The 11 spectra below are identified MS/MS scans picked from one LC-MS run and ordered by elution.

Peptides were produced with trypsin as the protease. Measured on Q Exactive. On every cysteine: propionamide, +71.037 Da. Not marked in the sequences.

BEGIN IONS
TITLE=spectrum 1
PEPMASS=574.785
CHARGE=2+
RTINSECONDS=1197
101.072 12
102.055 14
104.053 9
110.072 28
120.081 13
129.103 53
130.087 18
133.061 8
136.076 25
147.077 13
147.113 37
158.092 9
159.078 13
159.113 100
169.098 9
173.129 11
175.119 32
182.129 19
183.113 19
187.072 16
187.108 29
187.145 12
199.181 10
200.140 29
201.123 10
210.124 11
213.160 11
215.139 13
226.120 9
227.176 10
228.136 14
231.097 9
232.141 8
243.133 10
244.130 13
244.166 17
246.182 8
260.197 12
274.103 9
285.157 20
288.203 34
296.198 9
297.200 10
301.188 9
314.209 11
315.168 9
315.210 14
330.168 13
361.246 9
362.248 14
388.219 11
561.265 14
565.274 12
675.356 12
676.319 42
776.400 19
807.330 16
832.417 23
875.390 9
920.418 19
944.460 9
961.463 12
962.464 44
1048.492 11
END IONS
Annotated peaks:
  159.113 a(2)
  129.103 y(1)-H2O
  962.464 y(10)
  147.113 y(1)
  187.108 b(2)
  776.400 y(8)
  130.087 y(1)-NH3
  244.166 y(2)
  102.055 immonium E
  244.130 b(3)
  675.356 y(7)
  388.219 y(4)
  104.053 immonium M
  226.120 b(3)-H2O
  169.098 b(2)-H2O
  944.460 y(10)-H2O
Putative IDs:
1. SVGETGMVGSPK | 0.99
PTMs: none
Observed mass: 1147.555 Da

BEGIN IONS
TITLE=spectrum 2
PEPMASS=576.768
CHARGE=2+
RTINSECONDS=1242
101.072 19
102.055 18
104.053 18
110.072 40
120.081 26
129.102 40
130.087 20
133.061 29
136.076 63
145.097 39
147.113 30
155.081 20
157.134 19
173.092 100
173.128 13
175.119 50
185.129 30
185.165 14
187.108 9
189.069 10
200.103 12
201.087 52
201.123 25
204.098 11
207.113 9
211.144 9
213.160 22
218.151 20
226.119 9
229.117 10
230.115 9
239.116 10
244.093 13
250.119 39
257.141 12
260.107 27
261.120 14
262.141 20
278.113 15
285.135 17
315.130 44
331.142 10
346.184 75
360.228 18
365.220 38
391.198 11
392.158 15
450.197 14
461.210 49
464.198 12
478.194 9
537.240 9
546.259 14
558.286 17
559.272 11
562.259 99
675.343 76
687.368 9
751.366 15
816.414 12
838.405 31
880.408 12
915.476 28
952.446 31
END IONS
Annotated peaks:
  173.092 a(2)
  562.259 y(5)
  675.343 y(6)
  346.184 y(3)
  136.076 immonium Y
  201.087 b(2)
  175.119 y(1)
  461.210 y(4)
  315.130 b(3)
  250.119 int(NY-CO)
  838.405 y(7)
  952.446 y(8)
  102.055 immonium E
  278.113 int(NY)
  450.197 a(4)
  244.093 int(EN)
  391.198 int(NYL)
  478.194 b(4)
Putative IDs:
1. AENYLTN(+0.98)GNR | 0.98
PTMs: deamidation on N7
Observed mass: 1151.521 Da

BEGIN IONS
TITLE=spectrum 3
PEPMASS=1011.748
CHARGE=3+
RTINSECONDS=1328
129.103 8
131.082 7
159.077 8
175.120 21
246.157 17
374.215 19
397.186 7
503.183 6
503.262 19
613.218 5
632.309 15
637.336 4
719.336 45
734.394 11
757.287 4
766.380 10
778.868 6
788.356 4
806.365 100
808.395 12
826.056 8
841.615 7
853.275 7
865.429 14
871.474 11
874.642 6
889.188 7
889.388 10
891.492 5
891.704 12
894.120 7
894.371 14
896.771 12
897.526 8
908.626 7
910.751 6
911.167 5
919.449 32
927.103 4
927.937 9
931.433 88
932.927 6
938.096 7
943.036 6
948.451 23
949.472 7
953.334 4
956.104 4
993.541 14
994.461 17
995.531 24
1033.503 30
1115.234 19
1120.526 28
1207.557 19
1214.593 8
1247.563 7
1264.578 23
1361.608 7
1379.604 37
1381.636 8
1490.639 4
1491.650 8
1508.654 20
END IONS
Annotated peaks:
  806.365 y(7)
  719.336 y(6)
  1379.604 y(13)
  919.449 y(8)
  1033.503 y(9)
  1120.526 y(10)
  1264.578 y(12)
  175.120 y(1)
  1508.654 y(14)
  503.262 y(4)
  1207.557 y(11)
  374.215 y(3)
  246.157 y(2)
  632.309 y(5)
  1491.650 y(14)-H2O 13C
  159.077 b(2)
  1361.608 y(13)-H2O
  1247.563 y(12)-NH3
  131.082 a(2)
  613.218 b(6)-NH3
  1490.639 y(14)-H2O
  757.287 b(8)-NH3
  788.356 y(7)-H2O
Putative IDs:
1. SANNDQSGM(+15.99)GAGAGTGMEN(+0.98)GSSNLSSEEQAR with an M+2 precursor | 0.85
2. anything else | 0.15
PTMs: oxidation on M9 and deamidation on N19
Observed mass: 3032.222 Da (M+2 peak)

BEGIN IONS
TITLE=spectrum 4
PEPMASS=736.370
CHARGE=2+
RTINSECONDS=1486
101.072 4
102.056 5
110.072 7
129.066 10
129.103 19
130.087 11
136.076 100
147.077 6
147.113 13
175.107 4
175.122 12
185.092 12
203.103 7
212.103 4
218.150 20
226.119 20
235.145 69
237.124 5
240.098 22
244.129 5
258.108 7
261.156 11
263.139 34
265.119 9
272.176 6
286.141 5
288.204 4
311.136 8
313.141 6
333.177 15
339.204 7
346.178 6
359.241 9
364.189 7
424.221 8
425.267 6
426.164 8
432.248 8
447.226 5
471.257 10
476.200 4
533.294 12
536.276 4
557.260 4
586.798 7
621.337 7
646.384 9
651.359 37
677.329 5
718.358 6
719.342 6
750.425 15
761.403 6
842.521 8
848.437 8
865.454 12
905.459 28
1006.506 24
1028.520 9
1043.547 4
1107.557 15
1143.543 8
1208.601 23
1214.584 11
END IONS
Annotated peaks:
  136.076 immonium Y
  235.145 a(2)
  263.139 b(2)
  905.459 y(9)
  1006.506 y(10)
  1208.601 y(12)
  218.150 y(2)
  129.103 y(1)-H2O
  333.177 y(3)
  1107.557 y(11)
  147.113 y(1)
  533.294 y(5)
  185.092 int(TT-H2O)
  130.087 y(1)-NH3
  265.119 int(YT)
  646.384 y(6)
  432.248 y(4)
  848.437 y(8)
  364.189 b(3)
  203.103 int(TT)
  346.178 b(3)-H2O
  761.403 y(7)
  237.124 int(YT-CO)
  447.226 b(4)-H2O
  286.141 int(VDA)
  677.329 y(13)-H2O++
  175.107 int(TT-CO)
Putative IDs:
1. VYTTTGSDLTVDAK with an M+1 precursor | 0.99
PTMs: none
Observed mass: 1470.725 Da (M+1 peak)

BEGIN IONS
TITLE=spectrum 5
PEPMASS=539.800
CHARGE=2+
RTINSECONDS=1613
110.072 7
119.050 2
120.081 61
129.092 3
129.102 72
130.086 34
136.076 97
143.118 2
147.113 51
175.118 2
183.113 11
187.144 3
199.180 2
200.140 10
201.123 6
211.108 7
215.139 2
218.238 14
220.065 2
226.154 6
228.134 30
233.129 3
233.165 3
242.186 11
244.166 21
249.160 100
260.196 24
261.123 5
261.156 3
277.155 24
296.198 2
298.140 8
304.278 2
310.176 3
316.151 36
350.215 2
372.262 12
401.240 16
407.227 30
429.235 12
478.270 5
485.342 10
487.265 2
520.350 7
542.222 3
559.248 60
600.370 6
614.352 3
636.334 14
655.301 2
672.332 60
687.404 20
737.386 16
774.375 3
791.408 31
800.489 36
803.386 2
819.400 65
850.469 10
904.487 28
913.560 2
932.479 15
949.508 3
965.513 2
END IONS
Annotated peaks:
  136.076 immonium Y
  129.102 y(1)-H2O
  147.113 y(1)
  130.086 y(1)-NH3
  228.134 b(2)
  407.227 y(3)
  737.386 y(7)
  636.334 y(6)
  200.140 a(2)
  850.469 y(8)
  211.108 b(2)-NH3
  478.270 y(4)
  310.176 y(2)
Putative IDs:
1. LNLTGTAPYK with an M+1 precursor | 0.95
PTMs: none
Observed mass: 1077.585 Da (M+1 peak)

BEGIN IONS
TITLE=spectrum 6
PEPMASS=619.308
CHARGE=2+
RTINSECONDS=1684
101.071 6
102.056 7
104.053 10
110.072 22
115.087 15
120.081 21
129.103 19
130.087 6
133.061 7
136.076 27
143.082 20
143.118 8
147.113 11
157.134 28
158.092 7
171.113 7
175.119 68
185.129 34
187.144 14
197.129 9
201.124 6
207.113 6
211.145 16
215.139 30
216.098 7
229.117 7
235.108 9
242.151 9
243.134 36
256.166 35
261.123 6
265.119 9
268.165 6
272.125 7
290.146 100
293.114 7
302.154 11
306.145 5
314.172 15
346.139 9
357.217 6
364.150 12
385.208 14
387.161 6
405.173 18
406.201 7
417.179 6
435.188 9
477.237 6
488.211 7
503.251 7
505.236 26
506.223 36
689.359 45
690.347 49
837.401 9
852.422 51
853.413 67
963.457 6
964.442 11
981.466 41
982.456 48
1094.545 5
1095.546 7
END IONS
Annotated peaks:
  290.146 y(2)
  175.119 y(1)
  853.413 y(7)
  690.347 y(6)
  982.456 y(8)
  243.134 int(IE)
  506.223 y(4)
  256.166 b(3)
  185.129 int(AI)
  215.139 int(IT)
  157.134 int(AI-CO)
  136.076 immonium Y
  143.082 b(2)
  405.173 y(3)
  115.087 a(2)
  314.172 int(AIE)
  385.208 b(4)
  187.144 int(IT-CO)
  364.150 int(EYA)
  964.442 y(8)-H2O
  235.108 int(YA)
  197.129 int(IT-H2O)
  265.119 int(EY-CO)
  346.139 int(EYA-H2O)
  488.211 y(4)-H2O
  293.114 int(EY)
  102.056 immonium E
  158.092 y(1)-NH3
  406.201 int(IEY)
  1095.546 y(9)
  387.161 y(3)-H2O
  207.113 int(YA-CO)
  477.237 int(AIEY)
  357.217 a(4)
Putative IDs:
1. AAIEYAITN(+0.98)DR | 0.95
PTMs: deamidation on N9
Observed mass: 1236.601 Da

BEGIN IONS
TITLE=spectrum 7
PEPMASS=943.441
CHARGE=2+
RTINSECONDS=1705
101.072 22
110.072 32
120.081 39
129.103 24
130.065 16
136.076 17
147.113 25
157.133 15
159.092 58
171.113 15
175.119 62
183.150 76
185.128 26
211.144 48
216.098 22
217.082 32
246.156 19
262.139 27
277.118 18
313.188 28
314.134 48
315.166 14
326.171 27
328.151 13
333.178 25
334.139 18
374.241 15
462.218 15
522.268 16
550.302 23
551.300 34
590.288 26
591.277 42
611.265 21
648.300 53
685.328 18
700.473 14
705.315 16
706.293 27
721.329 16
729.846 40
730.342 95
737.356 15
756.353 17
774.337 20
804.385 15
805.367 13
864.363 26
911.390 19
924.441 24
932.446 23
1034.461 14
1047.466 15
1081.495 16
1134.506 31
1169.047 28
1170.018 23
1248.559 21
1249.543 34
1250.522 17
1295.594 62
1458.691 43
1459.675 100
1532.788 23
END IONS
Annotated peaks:
  1459.675 y(13)
  730.342 y(13)++
  1295.594 b(12)
  175.119 y(1)
  314.134 b(3)
  591.277 y(5)
  1249.543 y(11)
  217.082 b(2)
  1134.506 y(10)
  326.171 int(PLD)
  932.446 y(8)
  101.072 immonium Q
  246.156 y(2)
  705.315 y(6)
  721.329 y(13)-H2O++
  804.385 y(7)
  1047.466 y(9)
Putative IDs:
1. SEPLPLDSN(+0.98)QVNSEEAR | 0.90
2. SEPLPLDSNQVN(+0.98)SEEAR | 0.05
PTMs: deamidation on N9
Observed mass: 1884.867 Da

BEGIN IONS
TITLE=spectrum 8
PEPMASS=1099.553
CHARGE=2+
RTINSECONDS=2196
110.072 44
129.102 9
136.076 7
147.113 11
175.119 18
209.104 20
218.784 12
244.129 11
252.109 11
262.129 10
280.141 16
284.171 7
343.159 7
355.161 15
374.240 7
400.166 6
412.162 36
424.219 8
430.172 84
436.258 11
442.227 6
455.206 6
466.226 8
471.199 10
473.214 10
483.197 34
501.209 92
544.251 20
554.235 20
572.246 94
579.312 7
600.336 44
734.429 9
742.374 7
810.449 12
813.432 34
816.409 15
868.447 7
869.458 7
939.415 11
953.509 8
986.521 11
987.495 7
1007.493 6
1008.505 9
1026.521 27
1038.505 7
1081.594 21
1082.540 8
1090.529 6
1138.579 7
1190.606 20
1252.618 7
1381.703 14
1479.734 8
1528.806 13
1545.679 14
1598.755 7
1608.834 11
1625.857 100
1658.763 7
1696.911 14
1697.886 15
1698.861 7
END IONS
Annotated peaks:
  1625.857 y(15)
  572.246 b(5)
  501.209 b(4)
  430.172 b(3)
  110.072 immonium H
  600.336 y(5)
  412.162 b(3)-H2O
  483.197 b(4)-H2O
  813.432 y(15)++
  554.235 b(5)-H2O
  544.251 a(5)
  1190.606 y(11)
  209.104 int(HA)
  280.141 int(HAA)
  355.161 int(PEQ)
  816.409 y(7)
  1381.703 b(13)
  1528.806 y(14)
  436.258 int(PPLQ)
  986.521 y(9)
  1608.834 y(15)-NH3
  147.113 y(1)
  473.214 a(4)
  1008.505 b(9) 13C
  129.102 y(1)-H2O
  136.076 immonium Y
  374.240 y(3)
  1007.493 b(9)
  1090.529 parent-NH3++
Putative IDs:
1. EYHAAPPLQGFGISEPEQVK with an M+1 precursor | 0.99
PTMs: none
Observed mass: 2197.091 Da (M+1 peak)

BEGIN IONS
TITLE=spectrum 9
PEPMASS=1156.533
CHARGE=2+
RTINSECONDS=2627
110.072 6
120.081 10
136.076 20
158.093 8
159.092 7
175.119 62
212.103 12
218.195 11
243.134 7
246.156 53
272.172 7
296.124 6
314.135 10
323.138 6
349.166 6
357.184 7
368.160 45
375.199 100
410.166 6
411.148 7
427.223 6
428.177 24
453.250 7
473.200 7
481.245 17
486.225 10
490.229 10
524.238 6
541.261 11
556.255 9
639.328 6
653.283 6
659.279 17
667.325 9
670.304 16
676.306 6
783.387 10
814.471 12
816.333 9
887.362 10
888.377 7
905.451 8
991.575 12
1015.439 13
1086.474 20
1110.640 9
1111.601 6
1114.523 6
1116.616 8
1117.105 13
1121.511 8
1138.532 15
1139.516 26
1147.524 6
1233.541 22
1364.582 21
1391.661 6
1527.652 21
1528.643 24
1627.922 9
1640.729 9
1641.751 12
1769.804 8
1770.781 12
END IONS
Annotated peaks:
  175.119 y(1)
  428.177 b(4)
  1528.643 y(12) 13C
  1233.541 y(10)
  1364.582 y(11)
  1527.652 y(12)
  1086.474 y(9)
  136.076 immonium Y
  670.304 b(6)
  1015.439 y(8)
  212.103 b(2)
  541.261 b(5)
  314.135 int(PTD)
  486.225 y(3)
  120.081 immonium F
  783.387 b(7)
  1640.729 y(13)
  816.333 y(6)
  158.093 y(1)-NH3
  411.148 b(4)-NH3
  110.072 immonium H
  410.166 b(4)-H2O
  349.166 y(2)
  296.124 b(3)-NH3
  653.283 b(6)-NH3
  524.238 b(5)-NH3
Putative IDs:
1. NPTDIELYMFAQANSEHCR with an M+2 precursor | 0.90
PTMs: only the fixed ones
Observed mass: 2311.051 Da (M+2 peak)

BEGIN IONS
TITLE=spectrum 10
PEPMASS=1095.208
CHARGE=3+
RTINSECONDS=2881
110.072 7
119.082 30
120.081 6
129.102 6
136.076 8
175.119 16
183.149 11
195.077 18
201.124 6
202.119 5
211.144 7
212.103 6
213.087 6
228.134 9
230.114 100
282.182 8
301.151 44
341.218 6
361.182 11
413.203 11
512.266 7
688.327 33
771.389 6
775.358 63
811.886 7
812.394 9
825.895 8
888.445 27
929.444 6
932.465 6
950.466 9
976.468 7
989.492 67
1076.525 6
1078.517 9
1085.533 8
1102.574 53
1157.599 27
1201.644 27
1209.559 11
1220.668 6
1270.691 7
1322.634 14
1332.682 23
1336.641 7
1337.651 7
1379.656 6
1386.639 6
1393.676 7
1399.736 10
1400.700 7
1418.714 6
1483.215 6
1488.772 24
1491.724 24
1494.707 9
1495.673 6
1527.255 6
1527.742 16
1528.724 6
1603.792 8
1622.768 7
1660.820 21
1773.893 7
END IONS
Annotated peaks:
  230.114 b(2)
  989.492 y(9)
  775.358 y(7)
  1102.574 y(10)
  301.151 b(3)
  688.327 y(6)
  1201.644 y(11)
  888.445 y(8)
  1488.772 y(14)
  1491.724 y(28)++
  1332.682 y(12)
  1660.820 y(16)
  175.119 y(1)
  183.149 int(PI-CO)
  361.182 y(3)
  812.394 b(15)++ 13C
  1085.533 y(20)++
  282.182 int(API)
  1603.792 y(15)
  211.144 int(PI)
  1773.893 y(17)
  110.072 immonium H
  811.886 b(15)++
  1337.651 b(26)-H2O++
  1622.768 b(15)
  1483.215 y(28)-NH3++
  1527.255 y(29)++
  212.103 b(2)-H2O
  201.124 int(IS)
  1076.525 y(20)-H2O++
  213.087 b(2)-NH3
  202.119 a(2)
Putative IDs:
1. TQAPIADDSTLHQMIGN(+0.98)GVMVITISPTEGER with an M+1 precursor | 0.90
PTMs: deamidation on N17
Observed mass: 3282.602 Da (M+1 peak)

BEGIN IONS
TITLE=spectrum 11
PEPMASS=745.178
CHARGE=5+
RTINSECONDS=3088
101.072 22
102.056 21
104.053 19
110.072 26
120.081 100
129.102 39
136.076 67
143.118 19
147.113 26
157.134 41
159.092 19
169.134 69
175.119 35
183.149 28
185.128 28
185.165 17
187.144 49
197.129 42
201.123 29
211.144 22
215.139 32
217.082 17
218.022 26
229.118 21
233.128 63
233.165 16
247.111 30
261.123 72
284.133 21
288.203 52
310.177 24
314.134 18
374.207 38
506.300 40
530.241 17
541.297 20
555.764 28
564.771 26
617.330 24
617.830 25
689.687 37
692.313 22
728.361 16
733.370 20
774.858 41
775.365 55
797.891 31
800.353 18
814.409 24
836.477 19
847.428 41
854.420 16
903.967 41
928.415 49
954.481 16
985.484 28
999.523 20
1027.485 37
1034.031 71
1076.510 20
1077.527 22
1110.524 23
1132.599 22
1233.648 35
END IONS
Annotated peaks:
  120.081 immonium F
  261.123 int(PY)
  1034.031 y(17)++
  169.134 int(PV-CO)
  136.076 immonium Y
  233.128 int(PY-CO)
  187.144 int(TL-CO)
  928.415 b(8)
  197.129 int(PV)
  157.134 a(2)
  847.428 y(14)++
  903.967 y(15)++
  506.300 y(4)
  129.102 y(1)-H2O
  374.207 int(PYL)
  1027.485 b(9)
  689.687 y(17)+++
  1233.648 y(10)
  215.139 int(TL)
  797.891 y(13)++
  201.123 int(VT)
  555.764 b(10)-H2O++
  185.128 b(2)
  110.072 immonium H
  564.771 b(10)++
  147.113 y(1)
  617.830 y(10)++ 13C
  310.177 y(2)
  617.330 y(10)++
  1110.524 b(10)-H2O
  101.072 immonium Q
  102.056 immonium E
  229.118 int(ID)
  733.370 y(12)++
  999.523 y(8)
  104.053 immonium M
  836.477 y(7)
  800.353 b(7)
  314.134 int(SEP)
  217.082 int(SE)
Putative IDs:
1. AIDDHTFQVTLSEPVPYLVEMTPHYAMKPVYK with an M+2 precursor | 0.99
PTMs: none
Observed mass: 3720.854 Da (M+2 peak)